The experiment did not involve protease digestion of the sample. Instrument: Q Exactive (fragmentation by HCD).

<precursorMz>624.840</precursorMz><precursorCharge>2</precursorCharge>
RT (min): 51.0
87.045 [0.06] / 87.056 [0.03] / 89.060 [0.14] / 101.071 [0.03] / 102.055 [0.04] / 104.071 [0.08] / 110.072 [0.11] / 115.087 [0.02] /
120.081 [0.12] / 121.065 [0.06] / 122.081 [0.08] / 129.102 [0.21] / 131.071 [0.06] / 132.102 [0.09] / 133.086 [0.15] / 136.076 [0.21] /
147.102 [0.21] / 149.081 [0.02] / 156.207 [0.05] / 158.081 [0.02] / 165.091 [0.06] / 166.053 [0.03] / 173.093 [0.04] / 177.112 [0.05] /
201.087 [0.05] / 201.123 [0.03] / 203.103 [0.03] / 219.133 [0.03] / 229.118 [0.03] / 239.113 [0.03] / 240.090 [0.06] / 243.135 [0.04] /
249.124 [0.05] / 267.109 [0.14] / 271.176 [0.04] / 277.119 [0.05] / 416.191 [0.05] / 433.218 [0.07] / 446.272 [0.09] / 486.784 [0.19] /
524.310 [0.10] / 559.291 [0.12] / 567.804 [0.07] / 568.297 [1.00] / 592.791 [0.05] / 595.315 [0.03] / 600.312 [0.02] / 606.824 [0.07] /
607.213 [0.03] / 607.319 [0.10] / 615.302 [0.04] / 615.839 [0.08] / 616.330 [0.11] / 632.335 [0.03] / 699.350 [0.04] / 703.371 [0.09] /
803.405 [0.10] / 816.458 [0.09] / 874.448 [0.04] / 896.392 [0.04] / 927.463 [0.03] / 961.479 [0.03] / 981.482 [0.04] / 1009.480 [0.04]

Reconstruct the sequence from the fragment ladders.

At charge 2+, a precursor m/z of 624.840 gives a neutral mass of 1247.665 Da.

The y-ion series, read from the C-terminus, with a start of 19.018 (water plus a proton):
y1 132.102: +113.084 = L/I
y(n) 446.272: +314.170 = a gap consistent with K + W
y(n) 632.335: +186.063 = a gap consistent with W, or A + D, or E + G
y(n) 703.371: +71.036 = A
y(n) 816.458: +113.087 = L/I
Taking the last y ion from MH+ leaves 432.21 = residues not identified by this step

b series read N-terminus first; origin at a proton (1.007):
b2 277.119: +276.112 = a gap consistent with E + F
b3 433.218: +156.099 = R
b(n) 803.405: +370.187 = residues not identified by this step
b(n) 874.448: +71.043 = A
b(n) 961.479: +87.031 = S
Difference between MH+ less water and the last b ion: 269.18 = a gap consistent with L/I + R

Between the cleavages of b 961.479 and y 132.102, by the precursor mass: 156.10 = R

Together the steps give (276.112 Da)RLA(186.063 Da)ASRL, with each open stretch written as its mass. L is written for L/I.

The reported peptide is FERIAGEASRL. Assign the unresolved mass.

276.112 Da is FE, whose residues add up to 276.111.
186.063 Da is GE, whose residues add up to 186.064.
Its calculated mass is 1247.662 Da, and the precursor gives 1247.665.

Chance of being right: 99%
Peak annotations: 102.055 immonium E | 120.081 immonium F | 132.102 y1 | 249.124 a2 | 271.176 y2-NH3 | 277.119 b2 | 416.191 b3-NH3 | 433.218 b3 | 446.272 y4 | 486.784 y9++ | 559.291 b10++ | 600.312 b5-NH3 | 615.302 y6-NH3 | 615.839 parent-H2O++ | 616.330 parent-NH3++ | 632.335 y6 | 703.371 y7 | 803.405 b7 | 816.458 y8 | 874.448 b8 | 961.479 b9